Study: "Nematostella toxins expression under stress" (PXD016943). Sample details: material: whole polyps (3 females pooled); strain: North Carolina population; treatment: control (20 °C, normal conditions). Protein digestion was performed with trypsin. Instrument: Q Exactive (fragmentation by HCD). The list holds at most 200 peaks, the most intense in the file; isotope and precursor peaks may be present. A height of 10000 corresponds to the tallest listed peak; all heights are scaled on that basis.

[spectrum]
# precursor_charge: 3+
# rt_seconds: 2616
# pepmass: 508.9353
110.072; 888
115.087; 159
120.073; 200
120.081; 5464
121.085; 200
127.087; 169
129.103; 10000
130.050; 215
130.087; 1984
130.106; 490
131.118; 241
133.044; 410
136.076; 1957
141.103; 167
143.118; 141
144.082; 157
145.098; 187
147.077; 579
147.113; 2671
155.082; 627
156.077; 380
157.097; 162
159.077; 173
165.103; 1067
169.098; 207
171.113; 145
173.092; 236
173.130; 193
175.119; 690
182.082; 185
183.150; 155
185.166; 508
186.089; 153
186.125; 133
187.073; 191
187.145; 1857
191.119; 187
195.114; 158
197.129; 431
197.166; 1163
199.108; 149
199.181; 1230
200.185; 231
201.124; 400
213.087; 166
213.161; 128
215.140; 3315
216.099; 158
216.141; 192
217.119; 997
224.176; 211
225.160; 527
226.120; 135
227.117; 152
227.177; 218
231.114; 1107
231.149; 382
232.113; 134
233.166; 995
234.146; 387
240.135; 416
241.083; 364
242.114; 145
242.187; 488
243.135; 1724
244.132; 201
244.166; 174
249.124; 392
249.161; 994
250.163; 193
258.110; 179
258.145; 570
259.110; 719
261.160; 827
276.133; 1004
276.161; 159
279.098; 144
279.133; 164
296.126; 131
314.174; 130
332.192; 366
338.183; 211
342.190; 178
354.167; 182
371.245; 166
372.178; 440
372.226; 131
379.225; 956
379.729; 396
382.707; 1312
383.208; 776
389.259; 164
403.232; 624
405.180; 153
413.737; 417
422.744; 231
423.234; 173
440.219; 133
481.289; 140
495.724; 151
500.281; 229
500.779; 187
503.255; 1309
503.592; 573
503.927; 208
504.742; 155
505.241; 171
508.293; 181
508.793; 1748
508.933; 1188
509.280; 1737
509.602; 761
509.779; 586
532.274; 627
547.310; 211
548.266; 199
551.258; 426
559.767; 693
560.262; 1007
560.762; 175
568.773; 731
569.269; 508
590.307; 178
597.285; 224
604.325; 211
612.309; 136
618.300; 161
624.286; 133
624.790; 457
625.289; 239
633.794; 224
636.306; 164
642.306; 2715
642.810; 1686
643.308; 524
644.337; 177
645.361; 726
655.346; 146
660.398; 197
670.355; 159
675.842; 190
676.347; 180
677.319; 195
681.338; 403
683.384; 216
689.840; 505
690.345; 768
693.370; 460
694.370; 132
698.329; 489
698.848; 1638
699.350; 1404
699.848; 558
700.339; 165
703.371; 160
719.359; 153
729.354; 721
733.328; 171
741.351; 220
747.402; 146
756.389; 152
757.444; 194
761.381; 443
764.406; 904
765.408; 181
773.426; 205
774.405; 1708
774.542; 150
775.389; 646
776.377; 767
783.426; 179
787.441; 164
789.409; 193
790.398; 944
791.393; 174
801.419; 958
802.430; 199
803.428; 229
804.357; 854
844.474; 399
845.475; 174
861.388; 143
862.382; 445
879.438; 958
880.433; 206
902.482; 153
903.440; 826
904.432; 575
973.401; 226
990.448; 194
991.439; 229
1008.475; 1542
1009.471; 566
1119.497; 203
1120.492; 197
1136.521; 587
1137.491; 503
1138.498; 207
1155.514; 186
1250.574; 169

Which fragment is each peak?
120.081 → F immonium
121.085 → F immonium isotope
129.103 → y1-H2O
130.087 → y1-NH3
130.106 → y1-H2O isotope
147.113 → y1
186.125 → b3-H2O++
224.176 → b2-H2O
225.160 → b2-NH3
242.187 → b2
258.145 → y2-H2O
338.183 → y5-H2O++
342.190 → int(ANR)
371.245 → b3-H2O
372.226 → b3-NH3
382.707 → y6++
383.208 → y6++ isotope
389.259 → b3
405.180 → int(FQE)
440.219 → y7++
503.255 → p-NH3+++
503.592 → p-NH3+++ isotope
503.927 → p-NH3+++ 2nd isotope
504.742 → y8++
505.241 → y8++ isotope
508.933 → p+++
559.767 → y9-H2O++
560.262 → y9-NH3++
560.762 → y9-NH3++ isotope
568.773 → y9++
633.794 → y10-NH3++
642.306 → y10++
642.810 → y10++ isotope
643.308 → y10++ 2nd isotope
689.840 → b11++
690.345 → b11++ isotope
693.370 → y5
694.370 → y5 isotope
698.848 → y11++
699.350 → y11++ isotope
699.848 → y11++ 2nd isotope
761.381 → b6
764.406 → y6
765.408 → y6 isotope
879.438 → y7
880.433 → y7 isotope
1008.475 → y8
1009.471 → y8 isotope

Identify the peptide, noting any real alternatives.
1. KLFQEDANRFEK, probability 99%

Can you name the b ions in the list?
b2, b3, b6 and b11.

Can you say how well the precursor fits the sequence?
Theoretical m/z 508.9317; mass error +7.1 ppm.

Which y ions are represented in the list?
y1, y5, y6, y7, y8, y9, y10 and y11.